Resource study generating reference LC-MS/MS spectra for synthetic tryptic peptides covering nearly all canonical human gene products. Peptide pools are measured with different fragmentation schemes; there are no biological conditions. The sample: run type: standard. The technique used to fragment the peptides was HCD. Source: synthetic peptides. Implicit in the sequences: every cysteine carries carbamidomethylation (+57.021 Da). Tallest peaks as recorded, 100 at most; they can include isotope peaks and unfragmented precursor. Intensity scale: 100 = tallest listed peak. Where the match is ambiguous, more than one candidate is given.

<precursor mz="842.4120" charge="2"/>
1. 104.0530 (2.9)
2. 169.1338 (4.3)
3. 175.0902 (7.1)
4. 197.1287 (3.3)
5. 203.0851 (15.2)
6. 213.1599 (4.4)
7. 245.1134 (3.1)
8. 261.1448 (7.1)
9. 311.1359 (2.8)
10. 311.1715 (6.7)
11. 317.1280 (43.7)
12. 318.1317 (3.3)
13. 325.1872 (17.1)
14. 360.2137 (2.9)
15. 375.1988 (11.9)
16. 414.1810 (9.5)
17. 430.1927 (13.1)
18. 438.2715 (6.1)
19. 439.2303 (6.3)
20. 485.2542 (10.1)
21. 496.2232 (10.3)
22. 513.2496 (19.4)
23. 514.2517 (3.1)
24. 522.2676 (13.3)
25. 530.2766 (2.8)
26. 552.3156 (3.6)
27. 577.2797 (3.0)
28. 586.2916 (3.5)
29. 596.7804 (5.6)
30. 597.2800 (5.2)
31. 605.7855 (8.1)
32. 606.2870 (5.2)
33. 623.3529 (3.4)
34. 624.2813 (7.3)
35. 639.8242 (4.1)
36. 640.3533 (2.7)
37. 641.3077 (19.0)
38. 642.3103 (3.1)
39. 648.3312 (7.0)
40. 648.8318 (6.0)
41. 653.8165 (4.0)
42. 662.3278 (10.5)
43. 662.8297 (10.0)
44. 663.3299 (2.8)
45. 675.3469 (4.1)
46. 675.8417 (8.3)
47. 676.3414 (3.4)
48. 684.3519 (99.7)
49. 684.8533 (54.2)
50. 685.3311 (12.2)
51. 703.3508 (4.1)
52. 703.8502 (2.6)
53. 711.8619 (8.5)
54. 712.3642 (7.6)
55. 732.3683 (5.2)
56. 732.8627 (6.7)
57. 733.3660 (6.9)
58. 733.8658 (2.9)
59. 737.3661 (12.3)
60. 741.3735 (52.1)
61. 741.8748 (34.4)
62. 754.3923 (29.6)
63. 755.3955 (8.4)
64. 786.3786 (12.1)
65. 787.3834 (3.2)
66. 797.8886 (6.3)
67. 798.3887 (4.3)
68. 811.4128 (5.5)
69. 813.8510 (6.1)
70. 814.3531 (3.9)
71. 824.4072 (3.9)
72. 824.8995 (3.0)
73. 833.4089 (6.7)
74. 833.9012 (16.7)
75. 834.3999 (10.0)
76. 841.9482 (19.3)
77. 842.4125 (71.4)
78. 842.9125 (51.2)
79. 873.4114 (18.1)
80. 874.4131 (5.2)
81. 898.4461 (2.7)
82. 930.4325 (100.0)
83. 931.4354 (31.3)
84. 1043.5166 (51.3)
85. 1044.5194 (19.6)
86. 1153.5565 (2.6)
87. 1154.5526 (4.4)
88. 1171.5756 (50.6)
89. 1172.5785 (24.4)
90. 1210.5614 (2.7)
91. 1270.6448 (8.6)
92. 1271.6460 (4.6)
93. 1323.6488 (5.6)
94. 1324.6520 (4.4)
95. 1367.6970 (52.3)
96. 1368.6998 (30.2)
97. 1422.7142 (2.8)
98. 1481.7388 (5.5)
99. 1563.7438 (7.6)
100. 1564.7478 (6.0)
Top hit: MANPVQLGSTYFREA (prob. 99%)
Modifications: none
Chemical formula: C74H114N20O23S
Cleavages seen: 13 of 14
Neutral mass: 1682.809 Da
Residues the ladder does not order: M1-A2
Annotated peaks:
  104.0530 imm. M
  169.1338 internal-PV-CO
  175.0902 a2
  197.1287 internal-PV
  203.0851 b2
  311.1715 internal-NPV
  317.1280 b3
  318.1317 b3+i
  325.1872 internal-PVQ
  375.1988 y3
  414.1810 b4
  438.2715 internal-PVQL
  439.2303 internal-NPVQ
  485.2542 a5
  496.2232 b5-NH3
  513.2496 b5
  514.2517 b5+i
  522.2676 y4
  586.2916 y10^2
  624.2813 b6-NH3
  641.3077 b6
  642.3103 b6+i
  675.3469 y12-H2O^2
  675.8417 y12-NH3^2
  676.3414 y12-NH3^2+i
  684.3519 y12^2
  684.8533 y12^2+i
  685.3311 y5
  732.3683 y13-H2O^2
  732.8627 y13-NH3^2
  733.3660 b13^2
  733.8658 b13^2+i
  737.3661 b7-NH3
  741.3735 y13^2
  741.8748 y13^2+i
  754.3923 b7
  755.3955 b7+i
  786.3786 y6
  787.3834 y6+i
  797.8886 b14^2
  798.3887 b14^2+i
  811.4128 b8
  833.4089 parent-H2O^2
  833.9012 parent-NH3^2
  834.3999 parent-NH3^2+i
  842.4125 parent^2
  842.9125 parent^2+i
  873.4114 y7
  874.4131 y7+i
  898.4461 b9
  930.4325 y8
  931.4354 y8+i
  1043.5166 y9
  1044.5194 y9+i
  1153.5565 y10-H2O
  1154.5526 y10-NH3
  1171.5756 y10
  1172.5785 y10+i
  1270.6448 y11
  1271.6460 y11+i
  1367.6970 y12
  1368.6998 y12+i
  1481.7388 y13